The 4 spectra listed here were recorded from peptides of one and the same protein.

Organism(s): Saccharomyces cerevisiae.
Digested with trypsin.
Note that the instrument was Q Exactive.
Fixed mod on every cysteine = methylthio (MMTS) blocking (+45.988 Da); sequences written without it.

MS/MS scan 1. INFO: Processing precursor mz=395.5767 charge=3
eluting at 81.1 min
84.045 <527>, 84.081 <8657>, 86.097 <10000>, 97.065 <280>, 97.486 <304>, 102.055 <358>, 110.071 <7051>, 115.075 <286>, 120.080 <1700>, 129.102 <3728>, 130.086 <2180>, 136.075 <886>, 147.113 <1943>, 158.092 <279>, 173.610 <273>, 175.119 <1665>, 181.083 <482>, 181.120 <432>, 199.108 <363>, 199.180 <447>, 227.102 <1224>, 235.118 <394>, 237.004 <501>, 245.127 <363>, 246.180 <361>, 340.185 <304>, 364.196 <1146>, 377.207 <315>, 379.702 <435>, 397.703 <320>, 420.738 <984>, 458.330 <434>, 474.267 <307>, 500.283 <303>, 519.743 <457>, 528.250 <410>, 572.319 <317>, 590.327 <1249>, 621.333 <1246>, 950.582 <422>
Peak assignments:
m/z 147.113: y1
m/z 246.180: y2
m/z 458.330: y4
m/z 235.118: b2
m/z 590.327: b5
m/z 364.196: b6++
m/z 420.738: b7++
m/z 129.102: y1-H2O
m/z 130.086: y1-NH3
m/z 572.319: b5-H2O
m/z 199.108: int PE-CO
m/z 227.102: int PE
m/z 340.185: int PEI
m/z 84.045: E-H2O immonium
m/z 84.081: K-NH3 immonium
m/z 86.097: L/I immonium
m/z 102.055: E immonium
m/z 110.071: H immonium
Ranked matches:
  HPEIIHLVVK 99%

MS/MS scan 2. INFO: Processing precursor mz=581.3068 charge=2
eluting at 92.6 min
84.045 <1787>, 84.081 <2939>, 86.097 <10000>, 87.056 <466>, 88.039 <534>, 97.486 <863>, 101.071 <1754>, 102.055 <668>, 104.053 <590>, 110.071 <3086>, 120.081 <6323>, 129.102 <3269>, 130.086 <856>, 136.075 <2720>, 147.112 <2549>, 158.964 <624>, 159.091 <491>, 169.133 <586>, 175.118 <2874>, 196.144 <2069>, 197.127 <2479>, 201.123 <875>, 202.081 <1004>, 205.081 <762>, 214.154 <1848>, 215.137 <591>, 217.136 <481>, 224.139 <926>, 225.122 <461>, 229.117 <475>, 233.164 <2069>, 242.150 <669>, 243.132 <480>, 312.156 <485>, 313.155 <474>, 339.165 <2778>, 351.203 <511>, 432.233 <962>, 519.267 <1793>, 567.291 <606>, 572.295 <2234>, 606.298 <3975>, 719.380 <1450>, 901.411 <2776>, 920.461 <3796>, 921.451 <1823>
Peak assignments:
m/z 175.118: y1
m/z 432.233: y3
m/z 519.267: y4
m/z 606.298: y5
m/z 719.380: y6
m/z 920.461: y8
m/z 242.150: b2
m/z 224.139: b2-H2O
m/z 225.122: b2-NH3
m/z 312.156: b3-NH3
m/z 101.071: a1
m/z 214.154: a2
m/z 572.295: parent-H2O++
m/z 201.123: int LS
m/z 202.081: int SN
m/z 84.045: Q-NH3 immonium
m/z 86.097: L/I immonium
m/z 87.056: N immonium
m/z 159.091: W immonium
Ranked matches:
  QLSNLSSWAR 99%

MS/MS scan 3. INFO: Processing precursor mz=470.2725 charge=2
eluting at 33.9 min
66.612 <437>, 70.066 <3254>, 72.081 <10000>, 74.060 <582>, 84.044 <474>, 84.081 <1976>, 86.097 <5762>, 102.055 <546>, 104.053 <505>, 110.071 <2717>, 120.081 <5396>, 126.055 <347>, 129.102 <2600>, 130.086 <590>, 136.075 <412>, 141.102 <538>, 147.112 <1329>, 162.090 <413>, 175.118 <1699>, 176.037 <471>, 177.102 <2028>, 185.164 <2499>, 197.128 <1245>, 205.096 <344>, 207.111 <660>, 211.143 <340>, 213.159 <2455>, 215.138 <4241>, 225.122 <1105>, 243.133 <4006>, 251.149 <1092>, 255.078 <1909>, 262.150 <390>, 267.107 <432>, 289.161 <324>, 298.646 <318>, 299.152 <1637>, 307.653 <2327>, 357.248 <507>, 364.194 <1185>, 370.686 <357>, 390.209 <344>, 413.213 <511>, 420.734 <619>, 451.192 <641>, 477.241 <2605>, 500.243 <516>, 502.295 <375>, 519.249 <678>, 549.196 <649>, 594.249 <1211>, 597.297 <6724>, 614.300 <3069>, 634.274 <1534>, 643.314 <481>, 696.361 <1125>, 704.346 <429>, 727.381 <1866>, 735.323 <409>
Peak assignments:
m/z 175.118: y1
m/z 289.161: y2
m/z 390.209: y3
m/z 477.241: y4
m/z 614.300: y5
m/z 307.653: y5++
m/z 727.381: y6
m/z 364.194: y6++
m/z 420.734: y7++
m/z 213.159: b2
m/z 298.646: y5-H2O++
m/z 185.164: a2
m/z 251.149: int LH
m/z 72.081: V immonium
m/z 74.060: T immonium
m/z 86.097: L/I immonium
m/z 110.071: H immonium
Ranked matches:
  VLLHSTNR 99%
Another precursor seems to contribute: ELVPSHEK (2+, m/z 469.75): y1 147.112, b2 243.133, y3 413.213, y4 500.243, y5 597.297, y6 696.361

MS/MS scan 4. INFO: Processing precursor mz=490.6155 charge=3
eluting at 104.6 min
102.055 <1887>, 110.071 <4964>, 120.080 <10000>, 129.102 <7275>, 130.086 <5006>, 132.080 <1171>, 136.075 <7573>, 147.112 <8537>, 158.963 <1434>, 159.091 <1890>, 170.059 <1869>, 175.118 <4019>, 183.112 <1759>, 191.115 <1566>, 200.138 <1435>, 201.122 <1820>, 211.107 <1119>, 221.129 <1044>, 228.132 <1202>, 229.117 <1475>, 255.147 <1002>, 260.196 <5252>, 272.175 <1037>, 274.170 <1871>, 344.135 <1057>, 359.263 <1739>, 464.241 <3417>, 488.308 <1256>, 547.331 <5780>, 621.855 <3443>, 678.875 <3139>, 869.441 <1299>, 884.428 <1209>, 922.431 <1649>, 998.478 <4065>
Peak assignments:
m/z 147.112: y1
m/z 260.196: y2
m/z 359.263: y3
m/z 488.308: y4
m/z 621.855: y10++
m/z 678.875: y11++
m/z 228.132: b2
m/z 869.441: b7
m/z 129.102: y1-H2O
m/z 130.086: y1-NH3
m/z 211.107: b2-NH3
m/z 200.138: a2
m/z 102.055: E immonium
Ranked matches:
  LNLRENELEVLK 99%

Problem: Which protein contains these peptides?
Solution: Proteasome activator BLM10 (BLM10, P43583).